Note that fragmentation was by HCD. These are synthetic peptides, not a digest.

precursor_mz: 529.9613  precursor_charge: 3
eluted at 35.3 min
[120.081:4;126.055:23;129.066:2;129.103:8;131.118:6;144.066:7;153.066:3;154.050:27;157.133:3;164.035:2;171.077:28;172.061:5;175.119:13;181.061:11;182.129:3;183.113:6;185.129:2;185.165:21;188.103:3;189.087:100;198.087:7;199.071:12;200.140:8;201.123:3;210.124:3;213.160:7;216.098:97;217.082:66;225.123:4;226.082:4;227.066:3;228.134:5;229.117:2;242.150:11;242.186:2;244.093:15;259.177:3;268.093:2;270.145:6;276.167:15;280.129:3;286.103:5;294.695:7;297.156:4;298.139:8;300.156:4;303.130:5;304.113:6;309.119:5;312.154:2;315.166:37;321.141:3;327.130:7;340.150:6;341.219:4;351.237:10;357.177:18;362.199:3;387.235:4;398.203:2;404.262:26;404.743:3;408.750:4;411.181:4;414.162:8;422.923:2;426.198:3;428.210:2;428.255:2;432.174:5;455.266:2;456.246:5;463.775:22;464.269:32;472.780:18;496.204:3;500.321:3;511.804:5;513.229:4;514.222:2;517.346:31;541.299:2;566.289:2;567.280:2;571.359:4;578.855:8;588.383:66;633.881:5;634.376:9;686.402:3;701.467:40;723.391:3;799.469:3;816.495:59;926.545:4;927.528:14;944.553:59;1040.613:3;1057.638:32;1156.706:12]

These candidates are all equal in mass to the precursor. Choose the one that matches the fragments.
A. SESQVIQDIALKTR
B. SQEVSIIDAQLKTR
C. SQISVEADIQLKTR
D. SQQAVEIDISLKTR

Candidate A, SESQVIQDIALKTR. For the b and y ions, the match counts are 20 for A, 9 for B, 8 for C and 6 for D.

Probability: 0.99
Peak assignments: 175.12 y1+ | 276.17 y2+ | 404.26 y3+ | 517.35 y4+ | 259.18 y4++ | 588.38 y5+ | 294.70 y5++ | 701.47 y6+ | 351.24 y6++ | 816.50 y7+ | 408.75 y7++ | 944.55 y8+ | 472.78 y8++ | 1057.64 y9+ | 1156.71 y10+ | 578.86 y10++ | 686.40 y12++ | 217.08 b2+ | 304.11 b3+ | 432.17 b4+ | 387.24 y3-NH3+ | 500.32 y4-NH3+ | 571.36 y5-NH3+ | 799.47 y7-NH3+ | 926.55 y8-H2O+ | 927.53 y8-NH3+ | 463.78 y8-H2O++ | 464.27 y8-NH3++ | 1040.61 y9-NH3+ | 633.88 y11-H2O++ | 634.38 y11-NH3++ | 199.07 b2-H2O+ | 286.10 b3-H2O+ | 414.16 b4-H2O+ | 513.23 b5-H2O+ | 189.09 a2+ | 157.13 int(IA-CO) | 185.13 int(IA) | 185.17 int(VI-CO) | 188.10 int(SQ-CO) | 198.09 int(SQ-H2O) | 200.14 int(QV-CO) | 201.12 int(DI-CO) | 213.16 int(VI) | 216.10 int(SQ) | 228.13 int(QV) | 229.12 int(DI) | 242.15 int(IQ) | 242.19 int(LK) | 244.09 int(QD) | 297.16 int(SQV-H2O) | 300.16 int(DIA) | 315.17 int(SQV) | 341.22 int(QVI) | 357.18 int(IQD) | 456.25 int(VIQD)